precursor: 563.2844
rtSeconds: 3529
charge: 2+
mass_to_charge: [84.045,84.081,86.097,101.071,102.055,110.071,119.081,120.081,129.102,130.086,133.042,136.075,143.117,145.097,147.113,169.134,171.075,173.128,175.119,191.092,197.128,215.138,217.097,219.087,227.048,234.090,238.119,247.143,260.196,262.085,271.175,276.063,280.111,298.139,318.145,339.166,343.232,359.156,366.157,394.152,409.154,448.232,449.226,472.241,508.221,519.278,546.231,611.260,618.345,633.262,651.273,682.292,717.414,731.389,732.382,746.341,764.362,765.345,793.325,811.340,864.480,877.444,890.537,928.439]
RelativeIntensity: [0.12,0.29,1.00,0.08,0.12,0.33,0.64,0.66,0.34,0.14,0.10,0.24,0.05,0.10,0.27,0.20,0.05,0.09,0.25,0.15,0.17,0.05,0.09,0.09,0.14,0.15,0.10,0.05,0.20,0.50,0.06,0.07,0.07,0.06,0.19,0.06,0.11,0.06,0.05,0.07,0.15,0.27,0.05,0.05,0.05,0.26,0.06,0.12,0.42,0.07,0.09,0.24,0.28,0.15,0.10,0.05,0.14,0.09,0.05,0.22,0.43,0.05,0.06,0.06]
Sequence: TC[+57.0215]FVVGSDLK
Match confidence: 0.99
Other candidates: -
Molecular formula: C49H80N12O16S | Measured neutral mass: 1124.554 Da | Termini: one end was not made by the enzyme | Order taken from the database: T1-C2, G6-D8
What each peak is:
| m/z | ion |
|---|---|
| 84.08 | imm K-NH3 |
| 86.10 | imm L/I |
| 120.08 | imm F |
| 129.10 | y1-H2O+ |
| 130.09 | y1-NH3+ |
| 133.04 | imm C(cam) |
| 147.11 | y1+ |
| 234.09 | a2+ |
| 247.14 | internal FV |
| 260.20 | y2+ |
| 262.09 | b2+ |
| 359.16 | internal VGSD |
| 409.15 | b3+ |
| 508.22 | b4+ |
| 519.28 | y5+ |
| 618.35 | y6+ |
| 717.41 | y7+ |
| 864.48 | y8+ |

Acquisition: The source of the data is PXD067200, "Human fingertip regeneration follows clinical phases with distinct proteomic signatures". The material is from Homo sapiens. Recorded for this sample: material: wound fluid; clinical group: fingertip amputation wound; treatment: silicone finger cap. Peptides were generated by digestion with trypsin. The data come from Q Exactive HF.